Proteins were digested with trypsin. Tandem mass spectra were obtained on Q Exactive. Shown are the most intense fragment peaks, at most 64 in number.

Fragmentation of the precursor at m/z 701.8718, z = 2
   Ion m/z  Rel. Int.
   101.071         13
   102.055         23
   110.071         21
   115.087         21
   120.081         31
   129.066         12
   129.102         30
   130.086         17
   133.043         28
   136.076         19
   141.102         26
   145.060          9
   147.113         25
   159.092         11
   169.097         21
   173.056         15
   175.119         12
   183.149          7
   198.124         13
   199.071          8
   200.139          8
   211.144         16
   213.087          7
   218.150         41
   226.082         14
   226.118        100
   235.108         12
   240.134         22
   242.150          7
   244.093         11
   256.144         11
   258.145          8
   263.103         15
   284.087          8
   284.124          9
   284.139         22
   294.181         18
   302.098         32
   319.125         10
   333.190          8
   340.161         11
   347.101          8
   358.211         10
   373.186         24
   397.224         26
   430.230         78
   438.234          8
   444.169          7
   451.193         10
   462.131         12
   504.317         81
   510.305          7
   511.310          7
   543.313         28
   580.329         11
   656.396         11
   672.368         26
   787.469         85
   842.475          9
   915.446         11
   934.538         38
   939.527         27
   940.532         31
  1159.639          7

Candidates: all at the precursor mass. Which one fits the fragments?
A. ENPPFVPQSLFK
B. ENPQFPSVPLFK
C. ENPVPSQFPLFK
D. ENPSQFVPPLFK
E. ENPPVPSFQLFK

It's B: ENPQFPSVPLFK.

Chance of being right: 99%
Marked peaks: 101.071 is imm Q, 102.055 is a1, 120.081 is imm F, 129.102 is y1-H2O, 130.086 is y1-NH3, 147.113 is y1, 226.082 is b2-H2O, 244.093 is b2, 294.181 is y2, 340.161 is internal NPQ, 358.211 is internal PLF, 373.186 is internal PQF, 451.193 is b4-H2O, 504.317 is y4, 580.329 is y10(2+), 787.469 is y7, 934.538 is y8, 1159.639 is y10